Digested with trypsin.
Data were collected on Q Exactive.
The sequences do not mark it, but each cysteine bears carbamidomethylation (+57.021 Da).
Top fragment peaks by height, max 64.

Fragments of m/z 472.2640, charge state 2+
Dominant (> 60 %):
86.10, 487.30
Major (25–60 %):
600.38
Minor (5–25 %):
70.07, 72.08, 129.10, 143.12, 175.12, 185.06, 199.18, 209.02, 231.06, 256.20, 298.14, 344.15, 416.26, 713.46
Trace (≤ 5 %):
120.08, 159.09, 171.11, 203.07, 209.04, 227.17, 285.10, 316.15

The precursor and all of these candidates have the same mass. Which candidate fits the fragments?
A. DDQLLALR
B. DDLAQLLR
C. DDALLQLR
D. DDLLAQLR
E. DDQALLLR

The answer is DDLLAQLR, option D. Count the b and y ions that match: 3 for A, 5 for B, 4 for C, 7 for D and 3 for E.

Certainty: 99%
Peak assignments: imm. L/I (86.10); y4 (487.30); y5 (600.38); b2 (231.06); y1 (175.12); b3 (344.15); y3 (416.26); y6 (713.46); internal-LL-CO (199.18); a3 (316.15); internal-LL (227.17); a2 (203.07)